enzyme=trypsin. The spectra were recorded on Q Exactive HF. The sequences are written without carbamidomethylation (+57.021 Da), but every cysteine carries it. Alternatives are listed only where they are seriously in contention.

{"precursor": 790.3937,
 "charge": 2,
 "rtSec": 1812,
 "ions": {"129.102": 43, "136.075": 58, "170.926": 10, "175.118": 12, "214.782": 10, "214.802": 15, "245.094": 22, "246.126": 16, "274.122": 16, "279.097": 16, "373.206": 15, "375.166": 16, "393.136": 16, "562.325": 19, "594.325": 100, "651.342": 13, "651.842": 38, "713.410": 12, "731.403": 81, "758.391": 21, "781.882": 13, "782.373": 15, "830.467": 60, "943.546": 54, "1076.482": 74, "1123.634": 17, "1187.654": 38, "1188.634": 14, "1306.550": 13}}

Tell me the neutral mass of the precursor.
It comes to 1578.773 Da, via (m/z − 1.00728) × 2.

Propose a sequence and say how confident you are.
- YDNPM[Oxidation]LVTTRPEK: 0.99

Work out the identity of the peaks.
  129.10 y1-H2O
  136.08 immonium Y
  245.09 int. PM[Oxidation]
  279.10 b2
  373.21 y3
  393.14 b3
  562.33 y10-CH4SO(2+)
  594.33 y10(2+)
  651.34 y11(2+)
  731.40 y6
  758.39 parent-CH4SO(2+)
  781.88 parent-NH3(2+)
  830.47 y7
  943.55 y8
  1123.63 y10-CH4SO
  1187.65 y10

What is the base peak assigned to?
mz=594.325; ion=y10(2+); description=the last 10 residues (PMLVTTRPEK), charge 2+

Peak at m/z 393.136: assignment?
m/z 393.136 is labelled b3, which refers to the first 3 residues (YDN), charge 1+.

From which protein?
33 kDa inner dynein arm light chain, axonemal (A0A7M7LLU5), residues 19 to 31; the same sequence is also encoded elsewhere (other genes: 1).